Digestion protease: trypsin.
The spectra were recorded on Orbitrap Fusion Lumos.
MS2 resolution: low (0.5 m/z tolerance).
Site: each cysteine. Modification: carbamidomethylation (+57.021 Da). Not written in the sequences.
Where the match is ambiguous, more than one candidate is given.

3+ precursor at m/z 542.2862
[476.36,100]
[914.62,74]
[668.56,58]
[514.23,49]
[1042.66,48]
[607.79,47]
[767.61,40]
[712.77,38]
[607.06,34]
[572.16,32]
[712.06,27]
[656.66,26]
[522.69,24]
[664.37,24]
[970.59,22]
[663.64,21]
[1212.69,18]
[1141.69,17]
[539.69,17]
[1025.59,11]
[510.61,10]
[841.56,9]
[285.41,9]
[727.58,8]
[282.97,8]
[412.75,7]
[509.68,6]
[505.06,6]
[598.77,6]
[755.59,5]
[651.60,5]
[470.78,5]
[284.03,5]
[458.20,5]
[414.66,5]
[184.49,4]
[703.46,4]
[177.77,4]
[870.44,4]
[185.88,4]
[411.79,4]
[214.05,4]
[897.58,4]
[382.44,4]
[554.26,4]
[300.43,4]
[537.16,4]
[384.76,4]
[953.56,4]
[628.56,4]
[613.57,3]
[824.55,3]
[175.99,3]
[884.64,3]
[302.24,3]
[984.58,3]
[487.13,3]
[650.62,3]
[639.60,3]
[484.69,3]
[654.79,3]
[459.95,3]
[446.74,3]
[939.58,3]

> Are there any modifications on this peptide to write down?
No modification to report.

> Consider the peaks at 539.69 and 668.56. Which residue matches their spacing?
The interval measures 128.87 and matches glutamate (E), residue mass 129.04.

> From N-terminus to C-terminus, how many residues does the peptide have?
The peptide is 14 residues long.

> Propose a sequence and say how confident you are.
DSPLAVQFVEQHVR, 0.99

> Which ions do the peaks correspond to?
914.62 -> y7, 668.56 -> y5, 1042.66 -> y8, 607.79 -> b11²⁺, 767.61 -> y6, 607.06 -> y10²⁺, 712.06 -> y12²⁺, 663.64 -> y11²⁺, 1212.69 -> y10, 1141.69 -> y9, 539.69 -> y4, 1025.59 -> y8-NH3, 841.56 -> b8-NH3, 755.59 -> y13²⁺, 300.43 -> b3, 939.58 -> b9-H2O